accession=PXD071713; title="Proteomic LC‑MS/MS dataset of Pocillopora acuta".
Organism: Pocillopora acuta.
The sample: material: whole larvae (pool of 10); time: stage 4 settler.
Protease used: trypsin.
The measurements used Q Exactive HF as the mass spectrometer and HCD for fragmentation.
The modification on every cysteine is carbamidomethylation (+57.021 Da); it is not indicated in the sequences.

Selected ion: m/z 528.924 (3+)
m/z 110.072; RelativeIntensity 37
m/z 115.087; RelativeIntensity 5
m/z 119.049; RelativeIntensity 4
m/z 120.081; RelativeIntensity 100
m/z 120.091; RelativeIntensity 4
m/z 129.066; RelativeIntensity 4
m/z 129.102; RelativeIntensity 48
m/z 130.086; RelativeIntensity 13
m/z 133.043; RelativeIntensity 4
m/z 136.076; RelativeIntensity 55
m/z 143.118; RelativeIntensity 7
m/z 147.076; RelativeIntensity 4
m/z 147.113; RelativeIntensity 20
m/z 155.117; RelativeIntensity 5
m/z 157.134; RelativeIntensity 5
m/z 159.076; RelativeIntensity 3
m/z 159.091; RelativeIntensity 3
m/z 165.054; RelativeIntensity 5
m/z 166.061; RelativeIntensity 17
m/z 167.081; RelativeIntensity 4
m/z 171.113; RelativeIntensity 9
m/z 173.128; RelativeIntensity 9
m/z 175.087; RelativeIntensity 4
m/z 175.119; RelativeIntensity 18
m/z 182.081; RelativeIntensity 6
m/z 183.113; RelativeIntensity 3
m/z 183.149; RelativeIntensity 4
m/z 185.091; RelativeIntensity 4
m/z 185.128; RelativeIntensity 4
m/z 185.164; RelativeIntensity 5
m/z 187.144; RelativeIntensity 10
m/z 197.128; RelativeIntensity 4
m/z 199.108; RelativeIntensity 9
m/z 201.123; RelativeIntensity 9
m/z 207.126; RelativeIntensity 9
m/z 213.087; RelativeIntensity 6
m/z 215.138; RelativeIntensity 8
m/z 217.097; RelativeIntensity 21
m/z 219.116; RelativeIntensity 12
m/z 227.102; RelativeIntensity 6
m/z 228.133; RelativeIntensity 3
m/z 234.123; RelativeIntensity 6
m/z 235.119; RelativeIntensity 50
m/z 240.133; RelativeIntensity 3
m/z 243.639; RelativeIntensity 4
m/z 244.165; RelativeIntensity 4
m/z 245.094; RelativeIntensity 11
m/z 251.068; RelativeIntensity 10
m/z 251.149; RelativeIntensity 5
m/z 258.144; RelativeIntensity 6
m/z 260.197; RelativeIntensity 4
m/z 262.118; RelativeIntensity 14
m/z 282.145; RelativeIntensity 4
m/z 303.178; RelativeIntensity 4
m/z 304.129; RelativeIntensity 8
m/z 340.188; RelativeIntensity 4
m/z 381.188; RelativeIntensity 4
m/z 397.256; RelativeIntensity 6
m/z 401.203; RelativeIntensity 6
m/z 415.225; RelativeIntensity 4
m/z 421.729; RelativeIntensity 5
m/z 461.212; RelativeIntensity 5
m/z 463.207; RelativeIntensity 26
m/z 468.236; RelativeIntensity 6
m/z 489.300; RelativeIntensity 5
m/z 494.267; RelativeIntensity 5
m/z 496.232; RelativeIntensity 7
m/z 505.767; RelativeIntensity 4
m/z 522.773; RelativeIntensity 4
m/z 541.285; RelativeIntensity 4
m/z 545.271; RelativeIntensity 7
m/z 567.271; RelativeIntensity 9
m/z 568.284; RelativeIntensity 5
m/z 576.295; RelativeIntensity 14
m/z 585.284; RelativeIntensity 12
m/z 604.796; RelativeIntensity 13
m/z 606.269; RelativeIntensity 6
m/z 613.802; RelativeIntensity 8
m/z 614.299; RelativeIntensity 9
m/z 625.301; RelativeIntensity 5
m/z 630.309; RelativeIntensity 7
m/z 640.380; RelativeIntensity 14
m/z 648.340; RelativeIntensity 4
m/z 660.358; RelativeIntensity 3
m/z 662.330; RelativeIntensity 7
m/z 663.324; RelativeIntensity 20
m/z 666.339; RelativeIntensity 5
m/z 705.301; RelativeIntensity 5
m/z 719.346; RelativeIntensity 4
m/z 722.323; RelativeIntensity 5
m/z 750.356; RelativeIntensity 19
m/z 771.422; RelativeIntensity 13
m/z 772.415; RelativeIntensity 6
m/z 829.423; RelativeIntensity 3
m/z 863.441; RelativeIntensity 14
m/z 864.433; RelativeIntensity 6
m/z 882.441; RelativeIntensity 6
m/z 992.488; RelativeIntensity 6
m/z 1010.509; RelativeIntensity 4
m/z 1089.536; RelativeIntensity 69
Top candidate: FNPHPELSSLCQR
Confidence in the match: very strong, 99%
Chemical formula: C68H105N21O21S; Matched intensity: 42%; Bonds covered: 12 of 12; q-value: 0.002; Observed mass: 1583.750 Da; Termini: one end was not made by the enzyme; Stretches of unproven order: none
Peak labels:
m/z 175.12: y(1)
m/z 303.18: y(2)
m/z 463.21: y(3)
m/z 576.30: y(4)
m/z 663.32: y(5)
m/z 750.36: y(6)
m/z 863.44: y(7)
m/z 992.49: y(8)
m/z 1089.54: y(9)
m/z 545.27: y(9)++
m/z 613.80: y(10)++
m/z 662.33: y(11)++
m/z 719.35: y(12)++
m/z 262.12: b(2)
m/z 496.23: b(4)
m/z 722.32: b(6)
m/z 604.80: y(10)-H2O++
m/z 245.09: b(2)-NH3
m/z 705.30: b(6)-NH3
m/z 234.12: a(2)
m/z 468.24: a(4)
m/z 340.19: int PEL
m/z 461.21: int PHPE
m/z 110.07: imm. H
m/z 120.08: imm. F
m/z 133.04: imm. C(cam)
m/z 614.30: y(10)++ isotope